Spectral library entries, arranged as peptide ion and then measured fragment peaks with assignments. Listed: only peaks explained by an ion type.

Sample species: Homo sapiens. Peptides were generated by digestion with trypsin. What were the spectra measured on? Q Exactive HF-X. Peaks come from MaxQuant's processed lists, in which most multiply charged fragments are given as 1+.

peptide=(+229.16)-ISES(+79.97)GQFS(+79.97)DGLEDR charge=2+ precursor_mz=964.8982
112.0868 / 75 <imm(R-NH3)>
120.0807 / 64 <imm(F)>
158.0925 / 90 <y1-NH3>
175.1190 / 741 <y1>
230.1703 / 925 <cleaved tag>
273.1194 / 84 <y2-NH3>
290.1460 / 348 <y2>
315.2594 / 380 <a1>
343.2544 / 459 <b1>
419.1884 / 65 <y3>
430.2864 / 151 <b2>
531.3341 / 100 <a3>
559.3283 / 168 <b3>
589.2942 / 1000 <y5>
628.3506 / 210 <b4-H3PO4>
685.3715 / 64 <b5-H3PO4>
704.3212 / 80 <y6>
773.3427 / 60 <y7-H3PO4>
813.4315 / 164 <b6-H3PO4>
920.4120 / 96 <y8-H3PO4>
1105.4915 / 146 <y10-H3PO4>
Probability correct: 99%

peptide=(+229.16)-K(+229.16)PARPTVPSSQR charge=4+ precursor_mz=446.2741
112.0870 / 231 <imm(R-NH3)>
158.0927 / 177 <y1-NH3>
175.1192 / 792 <y1>
230.1705 / 924 <cleaved tag>
477.2416 / 200 <y4>
559.4338 / 451 <a1>
574.2953 / 1000 <y5>
587.4293 / 347 <b1>
871.4637 / 280 <y8>
894.5934 / 627 <b4-NH3>
1092.6938 / 292 <b6-NH3>
1195.6556 / 369 <y11>
1392.8777 / 124 <b9>
Probability correct: 99%

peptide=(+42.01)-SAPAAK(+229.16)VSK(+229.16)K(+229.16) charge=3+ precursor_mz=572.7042
183.0766 / 114 <b2-H2O>
230.1704 / 1000 <cleaved tag>
298.1400 / 105 <b3>
369.1769 / 60 <b4>
376.2758 / 166 <y1>
797.4727 / 62 <b6>
820.5657 / 180 <y3>
919.6341 / 149 <y4>
1276.8929 / 86 <y5>
1347.9303 / 121 <y6>
1418.9672 / 157 <y7>
1516.0216 / 315 <y8>
Probability correct: 99%

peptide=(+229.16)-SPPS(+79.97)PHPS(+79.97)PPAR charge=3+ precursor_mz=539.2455
110.0712 / 220 <imm(H)>
112.0869 / 64 <imm(R-NH3)>
175.1190 / 253 <y1>
207.1242 / 128 <PH-CO internal>
230.1704 / 415 <cleaved tag>
235.1190 / 280 <PH internal>
289.2073 / 66 <a1>
317.2024 / 423 <b1>
343.2102 / 75 <y3>
423.2353 / 63 <y4-NH3>
440.2617 / 676 <y4>
509.2834 / 94 <y5-H3PO4>
580.3295 / 432 <b4-H3PO4>
606.3361 / 1000 <y6-H3PO4>
677.3820 / 680 <b5-H3PO4>
704.3126 / 132 <y6>
814.4412 / 271 <b6-H3PO4>
Probability correct: 98%